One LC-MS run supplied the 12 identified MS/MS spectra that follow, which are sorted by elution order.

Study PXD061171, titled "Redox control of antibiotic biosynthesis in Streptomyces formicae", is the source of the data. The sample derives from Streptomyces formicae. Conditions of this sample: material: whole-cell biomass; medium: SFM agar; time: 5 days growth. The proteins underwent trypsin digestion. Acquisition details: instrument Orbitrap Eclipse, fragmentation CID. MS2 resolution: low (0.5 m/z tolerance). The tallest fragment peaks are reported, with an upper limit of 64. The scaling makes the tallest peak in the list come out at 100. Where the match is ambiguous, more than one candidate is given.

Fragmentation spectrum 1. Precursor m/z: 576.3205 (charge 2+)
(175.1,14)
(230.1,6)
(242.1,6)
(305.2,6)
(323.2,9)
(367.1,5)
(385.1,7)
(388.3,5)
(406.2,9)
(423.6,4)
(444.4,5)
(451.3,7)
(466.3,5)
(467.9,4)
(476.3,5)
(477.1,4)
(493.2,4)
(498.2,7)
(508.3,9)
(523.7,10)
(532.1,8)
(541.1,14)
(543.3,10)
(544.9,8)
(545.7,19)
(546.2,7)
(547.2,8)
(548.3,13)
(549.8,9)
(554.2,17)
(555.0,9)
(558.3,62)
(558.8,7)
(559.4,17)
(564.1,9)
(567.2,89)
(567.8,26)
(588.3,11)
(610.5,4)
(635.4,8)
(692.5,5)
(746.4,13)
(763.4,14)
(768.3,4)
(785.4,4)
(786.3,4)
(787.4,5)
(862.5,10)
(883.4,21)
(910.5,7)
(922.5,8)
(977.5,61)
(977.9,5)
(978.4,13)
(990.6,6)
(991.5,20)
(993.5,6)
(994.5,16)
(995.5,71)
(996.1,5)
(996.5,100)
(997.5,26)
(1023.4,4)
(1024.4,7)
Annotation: 175.1 (y1), 588.3 (y6), 746.4 (y8), 406.2 (b1), 493.2 (b2), 635.4 (b4), 692.5 (b5), 763.4 (b6), 862.5 (b7), 977.5 (b8), 476.3 (b2-17), 546.2 (b3-18), 567.2 (prec-18(2+))
Ranked matches: {"[TMTpro]-TSAAGAVDR": "99%"}
Modified residues: a TMTpro tag on the N-terminus; Residues whose order the peaks leave open: none

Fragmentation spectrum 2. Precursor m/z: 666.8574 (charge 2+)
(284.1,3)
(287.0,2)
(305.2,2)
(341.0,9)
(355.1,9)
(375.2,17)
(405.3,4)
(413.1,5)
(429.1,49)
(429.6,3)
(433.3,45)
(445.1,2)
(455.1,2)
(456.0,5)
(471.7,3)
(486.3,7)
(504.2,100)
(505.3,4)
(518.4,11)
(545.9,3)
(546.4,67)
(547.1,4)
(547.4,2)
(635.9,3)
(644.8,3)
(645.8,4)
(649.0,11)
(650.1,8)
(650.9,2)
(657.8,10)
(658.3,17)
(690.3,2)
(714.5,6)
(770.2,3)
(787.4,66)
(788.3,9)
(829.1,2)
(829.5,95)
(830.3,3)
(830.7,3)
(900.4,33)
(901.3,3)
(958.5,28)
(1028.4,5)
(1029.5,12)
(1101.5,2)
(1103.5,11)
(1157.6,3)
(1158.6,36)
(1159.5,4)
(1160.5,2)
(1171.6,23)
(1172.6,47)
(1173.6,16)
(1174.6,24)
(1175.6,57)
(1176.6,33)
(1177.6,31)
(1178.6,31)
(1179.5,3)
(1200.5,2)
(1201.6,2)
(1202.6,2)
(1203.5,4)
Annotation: 375.2 (y3), 504.2 (y4), 690.3 (y6), 787.4 (y7), 900.4 (y8), 433.3 (b1), 546.4 (b2), 714.5 (b4), 829.5 (b5), 958.5 (b6), 1029.5 (b7), 1158.6 (b8), 287.0 (y2-17), 486.3 (y4-18), 770.2 (y7-17), 405.3 (a1), 518.4 (a2), 657.8 (prec-18(2+)), 505.3 (y4 iso1), 788.3 (y7 iso1), 901.3 (y8 iso1), 1159.5 (b8 iso1)
Ranked matches: {"[TMTpro]-QIPADEAER": "99%"}
Modified residues: a TMTpro tag on the N-terminus; Residues whose order the peaks leave open: none

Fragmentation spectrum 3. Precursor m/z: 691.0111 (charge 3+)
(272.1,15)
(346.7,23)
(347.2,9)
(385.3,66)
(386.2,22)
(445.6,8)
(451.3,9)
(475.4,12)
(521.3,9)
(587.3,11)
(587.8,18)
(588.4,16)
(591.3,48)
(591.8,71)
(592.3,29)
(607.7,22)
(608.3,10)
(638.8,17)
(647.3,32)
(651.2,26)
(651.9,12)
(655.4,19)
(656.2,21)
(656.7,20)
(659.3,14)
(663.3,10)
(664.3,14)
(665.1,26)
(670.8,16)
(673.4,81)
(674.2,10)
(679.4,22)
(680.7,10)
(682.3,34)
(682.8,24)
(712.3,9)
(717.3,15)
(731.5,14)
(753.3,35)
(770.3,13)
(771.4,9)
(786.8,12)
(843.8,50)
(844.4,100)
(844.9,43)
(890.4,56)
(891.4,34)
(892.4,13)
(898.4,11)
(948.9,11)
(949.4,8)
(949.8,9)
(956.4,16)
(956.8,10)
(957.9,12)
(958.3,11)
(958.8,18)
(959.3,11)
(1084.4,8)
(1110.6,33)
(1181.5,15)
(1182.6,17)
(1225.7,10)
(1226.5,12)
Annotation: 385.3 (y3), 770.3 (y7), 898.4 (y8), 1084.4 (y10), 1181.5 (y11), 591.8 (y11(2+)), 717.3 (y13(2+)), 753.3 (b4), 890.4 (b5), 445.6 (b5(2+)), 587.8 (b8(2+)), 786.8 (b12(2+)), 844.4 (b13(2+)), 948.9 (b15(2+)), 386.2 (y3 iso1), 771.4 (y7 iso1), 891.4 (b5 iso1)
Ranked matches: {"[TMTpro]-TTMDHPGEQAAQDPIR": "99%"}
Modified residues: a TMTpro tag on the N-terminus; Residues whose order the peaks leave open: T1-M3, G7-E8, A10-Q12, P14-I15

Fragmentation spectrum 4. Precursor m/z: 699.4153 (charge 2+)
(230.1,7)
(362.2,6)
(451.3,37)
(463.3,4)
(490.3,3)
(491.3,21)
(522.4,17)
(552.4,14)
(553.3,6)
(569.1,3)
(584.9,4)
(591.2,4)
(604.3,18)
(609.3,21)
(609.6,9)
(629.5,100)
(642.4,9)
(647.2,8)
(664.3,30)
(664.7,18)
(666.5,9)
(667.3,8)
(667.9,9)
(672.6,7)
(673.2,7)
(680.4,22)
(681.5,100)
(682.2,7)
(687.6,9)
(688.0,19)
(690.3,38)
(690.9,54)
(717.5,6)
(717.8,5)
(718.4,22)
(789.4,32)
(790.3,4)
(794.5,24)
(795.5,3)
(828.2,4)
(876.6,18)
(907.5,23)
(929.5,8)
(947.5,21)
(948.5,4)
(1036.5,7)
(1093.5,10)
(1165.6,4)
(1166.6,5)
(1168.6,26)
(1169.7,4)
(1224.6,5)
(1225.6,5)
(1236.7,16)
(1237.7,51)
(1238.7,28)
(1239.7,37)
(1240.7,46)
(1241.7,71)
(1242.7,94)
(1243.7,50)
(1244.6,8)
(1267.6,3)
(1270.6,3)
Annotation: 451.3 (y1), 522.4 (y2), 609.3 (y3), 680.4 (y4), 794.5 (y5), 907.5 (y6), 1036.5 (y7), 362.2 (b1), 491.3 (b2), 604.3 (b3), 718.4 (b4), 789.4 (b5), 876.6 (b6), 947.5 (b7), 929.5 (b7-18), 463.3 (a2), 690.3 (prec-18(2+)), 790.3 (b5 iso1), 795.5 (y5 iso1), 948.5 (b7 iso1)
Ranked matches: {"[TMTpro]-GELNASAK[TMTpro]": "99%"}
Modified residues: a TMTpro tag on the N-terminus and a TMTpro tag on K8; Residues whose order the peaks leave open: none

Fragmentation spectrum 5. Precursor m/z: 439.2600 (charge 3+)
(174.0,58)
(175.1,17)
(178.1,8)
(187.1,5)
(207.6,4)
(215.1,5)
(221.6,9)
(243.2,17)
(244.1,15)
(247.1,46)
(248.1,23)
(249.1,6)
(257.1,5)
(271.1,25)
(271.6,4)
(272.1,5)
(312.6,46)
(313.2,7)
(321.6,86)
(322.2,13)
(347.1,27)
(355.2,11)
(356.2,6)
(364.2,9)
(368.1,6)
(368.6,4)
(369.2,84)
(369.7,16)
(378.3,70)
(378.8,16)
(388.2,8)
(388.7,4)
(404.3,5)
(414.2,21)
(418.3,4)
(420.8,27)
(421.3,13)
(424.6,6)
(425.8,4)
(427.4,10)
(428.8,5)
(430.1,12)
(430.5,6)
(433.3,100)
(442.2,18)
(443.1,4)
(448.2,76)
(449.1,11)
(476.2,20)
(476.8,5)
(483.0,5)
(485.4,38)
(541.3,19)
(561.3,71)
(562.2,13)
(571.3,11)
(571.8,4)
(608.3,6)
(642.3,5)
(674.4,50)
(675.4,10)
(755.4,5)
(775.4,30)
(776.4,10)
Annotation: 175.1 (y1), 347.1 (y3), 174.0 (y3(2+)), 448.2 (y4), 561.3 (y5), 674.4 (y6), 775.4 (y7), 388.2 (y7(2+)), 442.2 (b1), 221.6 (b1(2+)), 541.3 (b2), 271.1 (b2(2+)), 642.3 (b3), 321.6 (b3(2+)), 755.4 (b4), 378.3 (b4(2+)), 485.4 (b6(2+)), 571.3 (b8(2+)), 369.2 (b4-18(2+)), 476.2 (b6-18(2+)), 414.2 (a1), 433.3 (prec-18(3+)), 443.1 (b1 iso1), 449.1 (y4 iso1), 562.2 (y5 iso1), 675.4 (y6 iso1), 776.4 (y7 iso1)
Ranked matches: {"[TMTpro]-HVTLITGDR": "99%"}
Modified residues: a TMTpro tag on the N-terminus; Residues whose order the peaks leave open: G7-D8

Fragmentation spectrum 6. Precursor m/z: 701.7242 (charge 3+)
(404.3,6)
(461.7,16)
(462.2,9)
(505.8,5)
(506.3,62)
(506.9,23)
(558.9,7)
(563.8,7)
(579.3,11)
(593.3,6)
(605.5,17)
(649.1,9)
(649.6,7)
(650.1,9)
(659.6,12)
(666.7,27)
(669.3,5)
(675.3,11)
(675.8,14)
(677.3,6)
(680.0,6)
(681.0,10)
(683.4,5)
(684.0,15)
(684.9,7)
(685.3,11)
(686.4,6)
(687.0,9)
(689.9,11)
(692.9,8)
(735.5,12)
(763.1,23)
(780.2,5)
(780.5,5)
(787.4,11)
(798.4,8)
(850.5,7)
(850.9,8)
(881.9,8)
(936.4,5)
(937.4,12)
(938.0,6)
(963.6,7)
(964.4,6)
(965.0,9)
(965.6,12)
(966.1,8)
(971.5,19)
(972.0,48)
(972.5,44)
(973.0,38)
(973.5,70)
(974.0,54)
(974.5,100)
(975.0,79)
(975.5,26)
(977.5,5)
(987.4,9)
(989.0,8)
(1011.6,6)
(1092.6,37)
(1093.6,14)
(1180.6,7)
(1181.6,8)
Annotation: 579.3 (y5), 1011.6 (y6), 506.3 (y6(2+)), 563.8 (y7(2+)), 685.3 (y9(2+)), 850.9 (y12(2+)), 404.3 (b1), 735.5 (b4), 977.5 (b6), 1092.6 (b7), 763.1 (b8(2+)), 965.0 (b12(2+)), 1093.6 (b7 iso1)
Ranked matches: {"[TMTpro]-VTTEIEDK[TMTpro]PYGSR": "90%"}
Modified residues: a TMTpro tag on the N-terminus and a TMTpro tag on K8; Residues whose order the peaks leave open: T2-E4, I5-E6, P9-S12

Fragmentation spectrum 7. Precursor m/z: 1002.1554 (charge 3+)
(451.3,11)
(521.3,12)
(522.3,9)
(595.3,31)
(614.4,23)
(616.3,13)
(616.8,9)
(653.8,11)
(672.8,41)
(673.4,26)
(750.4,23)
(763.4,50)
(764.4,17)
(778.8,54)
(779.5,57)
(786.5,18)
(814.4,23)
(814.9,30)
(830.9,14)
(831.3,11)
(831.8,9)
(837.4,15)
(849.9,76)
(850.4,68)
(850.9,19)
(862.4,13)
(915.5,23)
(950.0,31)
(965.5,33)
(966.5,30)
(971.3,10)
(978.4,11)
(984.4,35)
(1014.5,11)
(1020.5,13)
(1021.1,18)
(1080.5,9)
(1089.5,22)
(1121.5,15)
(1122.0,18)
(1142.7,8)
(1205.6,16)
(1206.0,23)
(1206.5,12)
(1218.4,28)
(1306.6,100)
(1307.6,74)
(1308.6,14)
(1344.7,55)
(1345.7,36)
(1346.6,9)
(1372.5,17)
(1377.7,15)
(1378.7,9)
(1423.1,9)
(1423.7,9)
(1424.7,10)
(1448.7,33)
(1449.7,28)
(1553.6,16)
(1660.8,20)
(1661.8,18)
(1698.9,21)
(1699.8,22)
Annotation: 595.3 (y5), 763.4 (y7), 965.5 (y9), 1080.5 (y10), 1306.6 (y12), 653.8 (y12(2+)), 1377.7 (y13), 1448.7 (y14), 1660.8 (y16), 830.9 (y16(2+)), 616.3 (b7(2+)), 1344.7 (b8), 672.8 (b8(2+)), 778.8 (b10(2+)), 814.4 (b11(2+)), 1698.9 (b12), 849.9 (b12(2+)), 1020.5 (b15(2+)), 1122.0 (b17(2+)), 1206.0 (b19(2+)), 1423.7 (b9-18), 1424.7 (b9-17), 764.4 (y7 iso1), 1307.6 (y12 iso1), 1345.7 (b8 iso1), 1378.7 (y13 iso1), 1449.7 (y14 iso1), 1661.8 (y16 iso1), 1699.8 (b12 iso1)
Ranked matches: {"[TMTpro]-RYEEEYGLPDAAPEDTTPAPPPER": "90%"}
Modified residues: a TMTpro tag on the N-terminus; Residues whose order the peaks leave open: R1-G7, P9-D10, P13-E14, P18-A19, P20-R24

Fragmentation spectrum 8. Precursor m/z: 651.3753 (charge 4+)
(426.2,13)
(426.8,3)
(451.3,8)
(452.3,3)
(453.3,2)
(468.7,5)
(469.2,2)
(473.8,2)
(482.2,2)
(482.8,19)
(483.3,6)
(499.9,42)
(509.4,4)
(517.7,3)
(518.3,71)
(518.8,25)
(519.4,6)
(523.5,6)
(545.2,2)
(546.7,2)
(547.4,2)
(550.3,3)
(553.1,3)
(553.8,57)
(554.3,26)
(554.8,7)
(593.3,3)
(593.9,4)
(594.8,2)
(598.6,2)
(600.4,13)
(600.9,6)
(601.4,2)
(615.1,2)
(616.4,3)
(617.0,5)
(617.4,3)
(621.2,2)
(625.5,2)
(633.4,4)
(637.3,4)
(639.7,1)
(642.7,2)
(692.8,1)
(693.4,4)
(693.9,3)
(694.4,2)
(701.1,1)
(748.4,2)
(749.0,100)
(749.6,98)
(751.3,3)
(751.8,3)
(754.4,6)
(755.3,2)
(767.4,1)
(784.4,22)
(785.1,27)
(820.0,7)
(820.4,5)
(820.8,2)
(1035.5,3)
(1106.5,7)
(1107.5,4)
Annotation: 600.4 (y8(2+)), 749.0 (y11(2+)), 499.9 (y11(3+)), 784.4 (y12(2+)), 820.0 (y13(2+)), 754.4 (b5), 426.2 (b6(2+)), 482.8 (b7(2+)), 1035.5 (b8), 518.3 (b8(2+)), 1106.5 (b9), 553.8 (b9(2+)), 755.3 (b5 iso1), 1107.5 (b9 iso1)
Ranked matches: {"[TMTpro]-GYDGGPLAAPSLPSTPLK[TMTpro]PR": "90%"}
Modified residues: a TMTpro tag on the N-terminus and a TMTpro tag on K18; Residues whose order the peaks leave open: G1-G5, P10-L12, P13-R20

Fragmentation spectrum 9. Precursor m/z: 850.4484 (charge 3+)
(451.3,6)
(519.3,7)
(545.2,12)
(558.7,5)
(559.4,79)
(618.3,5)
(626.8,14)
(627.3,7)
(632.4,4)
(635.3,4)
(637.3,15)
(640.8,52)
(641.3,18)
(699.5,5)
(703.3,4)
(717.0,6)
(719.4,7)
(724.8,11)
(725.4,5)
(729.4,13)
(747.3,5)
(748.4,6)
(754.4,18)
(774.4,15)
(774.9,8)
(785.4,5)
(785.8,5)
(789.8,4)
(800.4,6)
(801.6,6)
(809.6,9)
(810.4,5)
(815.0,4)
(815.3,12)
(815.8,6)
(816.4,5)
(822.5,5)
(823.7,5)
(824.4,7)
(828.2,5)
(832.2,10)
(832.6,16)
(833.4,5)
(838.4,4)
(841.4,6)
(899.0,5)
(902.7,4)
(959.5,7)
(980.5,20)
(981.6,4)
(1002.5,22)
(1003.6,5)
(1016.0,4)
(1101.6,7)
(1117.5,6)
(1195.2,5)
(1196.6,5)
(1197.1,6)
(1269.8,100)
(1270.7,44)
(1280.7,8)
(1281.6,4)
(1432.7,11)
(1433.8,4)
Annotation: 519.3 (y5), 632.4 (y6), 1002.5 (y10), 1101.6 (y11), 1269.8 (y13), 635.3 (y13(2+)), 1432.7 (y14), 717.0 (y14(2+)), 785.4 (y15(2+)), 754.4 (b4), 980.5 (b6), 1117.5 (b7), 559.4 (b7(2+)), 1280.7 (b8), 640.8 (b8(2+)), 724.8 (b10(2+)), 774.4 (b11(2+)), 959.5 (b15(2+)), 1016.0 (b16(2+)), 626.8 (y13-17(2+) or y13-18(2+)), 981.6 (b6 iso1), 1003.6 (y10 iso1), 1270.7 (y13 iso1), 1281.6 (b8 iso1), 1433.8 (y14 iso1)
Ranked matches: {"[TMTpro]-YGTQPEHYPAVGEALIGSLSR": "99%"}
Modified residues: a TMTpro tag on the N-terminus; Residues whose order the peaks leave open: Y1-Q4, P5-E6, P9-A10, G12-L15, G17-R21

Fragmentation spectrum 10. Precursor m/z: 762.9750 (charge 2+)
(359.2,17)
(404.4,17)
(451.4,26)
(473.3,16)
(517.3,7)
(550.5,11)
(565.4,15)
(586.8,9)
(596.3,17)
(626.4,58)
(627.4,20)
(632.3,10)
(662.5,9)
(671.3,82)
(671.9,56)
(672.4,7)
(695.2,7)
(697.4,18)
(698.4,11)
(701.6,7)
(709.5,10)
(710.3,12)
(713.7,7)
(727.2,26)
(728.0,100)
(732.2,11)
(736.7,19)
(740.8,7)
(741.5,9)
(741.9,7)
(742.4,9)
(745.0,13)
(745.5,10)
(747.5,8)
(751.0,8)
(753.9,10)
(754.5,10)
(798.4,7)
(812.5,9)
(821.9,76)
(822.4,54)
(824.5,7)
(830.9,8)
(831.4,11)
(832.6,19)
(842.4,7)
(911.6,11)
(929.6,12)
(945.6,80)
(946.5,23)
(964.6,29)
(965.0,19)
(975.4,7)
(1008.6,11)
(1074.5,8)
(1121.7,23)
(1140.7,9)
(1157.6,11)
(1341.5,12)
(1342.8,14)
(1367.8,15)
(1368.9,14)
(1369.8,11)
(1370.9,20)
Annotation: 596.3 (y5), 824.5 (y7), 1008.6 (y9), 1121.7 (y10), 404.4 (b1), 517.3 (b2), 701.6 (b4), 929.6 (b6), 451.4 (y4-17), 911.6 (b6-18), 753.9 (prec-18(2+))
Ranked matches: {"[TMTpro]-VLALVEQPVPR": "90%"}
Modified residues: a TMTpro tag on the N-terminus; Residues whose order the peaks leave open: A3-L4, V5-E6, Q7-R11

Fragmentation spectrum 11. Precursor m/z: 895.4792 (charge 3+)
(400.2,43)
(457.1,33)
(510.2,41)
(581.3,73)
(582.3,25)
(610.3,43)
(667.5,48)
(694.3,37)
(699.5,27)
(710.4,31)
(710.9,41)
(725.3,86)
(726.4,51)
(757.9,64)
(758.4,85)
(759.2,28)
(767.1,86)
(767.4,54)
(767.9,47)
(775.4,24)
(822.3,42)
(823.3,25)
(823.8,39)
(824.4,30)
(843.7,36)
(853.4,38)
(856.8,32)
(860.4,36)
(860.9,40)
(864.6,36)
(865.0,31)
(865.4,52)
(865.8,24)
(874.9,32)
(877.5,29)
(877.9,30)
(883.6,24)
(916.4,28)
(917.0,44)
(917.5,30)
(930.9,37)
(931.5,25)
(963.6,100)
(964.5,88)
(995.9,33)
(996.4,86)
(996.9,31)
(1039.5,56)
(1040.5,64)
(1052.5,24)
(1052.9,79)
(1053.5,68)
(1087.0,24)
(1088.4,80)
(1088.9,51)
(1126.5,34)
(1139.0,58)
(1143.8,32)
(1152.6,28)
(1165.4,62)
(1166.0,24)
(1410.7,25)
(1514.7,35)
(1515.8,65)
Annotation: 400.2 (y3), 610.3 (y5), 725.3 (y6), 853.4 (y7), 1039.5 (y8), 1152.6 (y9), 1052.9 (y18(2+)), 581.3 (b2), 963.6 (b6), 710.4 (b10(2+)), 767.1 (b11(2+)), 823.8 (b12(2+)), 917.0 (b13(2+)), 1087.0 (b16(2+)), 757.9 (b11-18(2+)), 582.3 (b2 iso1), 726.4 (y6 iso1)
Ranked matches: {"[TMTpro]-YLGPEVPTEELLWQDPLPQR": "90%"}
Modified residues: a TMTpro tag on the N-terminus; Residues whose order the peaks leave open: Y1-L2, G3-V6, P7-E10, P18-R20

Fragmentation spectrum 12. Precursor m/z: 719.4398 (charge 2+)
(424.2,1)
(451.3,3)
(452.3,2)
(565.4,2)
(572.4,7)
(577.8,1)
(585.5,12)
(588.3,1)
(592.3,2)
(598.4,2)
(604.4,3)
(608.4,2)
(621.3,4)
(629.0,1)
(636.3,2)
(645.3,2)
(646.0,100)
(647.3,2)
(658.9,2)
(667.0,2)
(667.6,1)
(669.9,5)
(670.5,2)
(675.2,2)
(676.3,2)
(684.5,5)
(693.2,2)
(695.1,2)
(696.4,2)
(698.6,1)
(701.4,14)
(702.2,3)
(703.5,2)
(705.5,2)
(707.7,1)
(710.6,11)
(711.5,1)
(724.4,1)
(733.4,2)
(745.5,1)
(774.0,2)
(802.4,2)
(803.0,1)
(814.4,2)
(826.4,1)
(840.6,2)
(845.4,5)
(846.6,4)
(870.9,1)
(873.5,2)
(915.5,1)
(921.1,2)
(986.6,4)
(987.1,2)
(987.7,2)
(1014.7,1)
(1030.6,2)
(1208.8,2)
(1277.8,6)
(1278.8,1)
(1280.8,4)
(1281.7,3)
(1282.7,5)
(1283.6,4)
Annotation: 451.3 (y1), 598.4 (y2), 802.4 (y4), 873.5 (y5), 986.6 (y6), 452.3 (b1), 565.4 (b2), 710.6 (prec-18(2+))
Ranked matches: {"[TMTpro]-FLAGFFK[TMTpro]": "90%"}
Modified residues: a TMTpro tag on the N-terminus and a TMTpro tag on K7; Residues whose order the peaks leave open: G4-F5